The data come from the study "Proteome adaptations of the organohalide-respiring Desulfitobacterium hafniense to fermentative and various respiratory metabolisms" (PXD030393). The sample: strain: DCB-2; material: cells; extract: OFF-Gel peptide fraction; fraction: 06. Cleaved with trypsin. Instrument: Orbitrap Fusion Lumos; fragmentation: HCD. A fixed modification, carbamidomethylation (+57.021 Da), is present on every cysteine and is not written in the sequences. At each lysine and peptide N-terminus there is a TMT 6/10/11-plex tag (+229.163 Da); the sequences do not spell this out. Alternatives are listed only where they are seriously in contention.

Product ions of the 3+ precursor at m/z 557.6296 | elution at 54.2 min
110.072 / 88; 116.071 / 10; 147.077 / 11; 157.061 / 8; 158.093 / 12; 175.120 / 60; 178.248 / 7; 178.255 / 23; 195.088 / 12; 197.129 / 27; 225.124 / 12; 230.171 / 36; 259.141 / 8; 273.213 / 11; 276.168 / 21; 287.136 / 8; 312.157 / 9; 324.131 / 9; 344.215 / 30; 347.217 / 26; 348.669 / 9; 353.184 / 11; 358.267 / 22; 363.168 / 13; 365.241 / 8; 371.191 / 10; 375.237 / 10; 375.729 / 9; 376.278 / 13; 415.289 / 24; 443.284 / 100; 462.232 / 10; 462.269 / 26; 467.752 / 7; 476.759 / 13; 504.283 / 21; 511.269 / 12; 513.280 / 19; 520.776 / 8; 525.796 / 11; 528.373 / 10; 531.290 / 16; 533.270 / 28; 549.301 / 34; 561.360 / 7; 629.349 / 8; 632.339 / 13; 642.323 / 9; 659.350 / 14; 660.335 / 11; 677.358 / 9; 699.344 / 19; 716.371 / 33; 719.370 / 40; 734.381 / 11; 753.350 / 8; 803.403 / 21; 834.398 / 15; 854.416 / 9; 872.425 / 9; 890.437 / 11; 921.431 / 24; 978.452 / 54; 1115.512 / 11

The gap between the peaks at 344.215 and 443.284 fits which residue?
The spacing comes out at 99.069. That corresponds to valine (V), residue mass 99.068.

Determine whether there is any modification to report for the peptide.
Negative.

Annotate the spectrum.
ion	m/z
y1 +R	175.12
y4 +SAE	462.23
y5 +A	533.27
y6 +V	632.34
y7 +S	719.37
y8 +D	834.40
y9 +S	921.43
y10 +G	978.45
y11 +H	1115.51
b1 +N	344.22
b2 +V	443.28
b4++ +IH	347.22
b5++ +G	375.73
b7++ +SD	476.76
y1-NH3	158.09
y2-NH3	287.14
b7-H2O++	467.75
b8-H2O++	511.27
a2	415.29
a3	528.37
internal HG	195.09
imm(H)	110.07
intact tag	230.17

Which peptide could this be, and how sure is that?
NVIHGSDSVASAER, 99%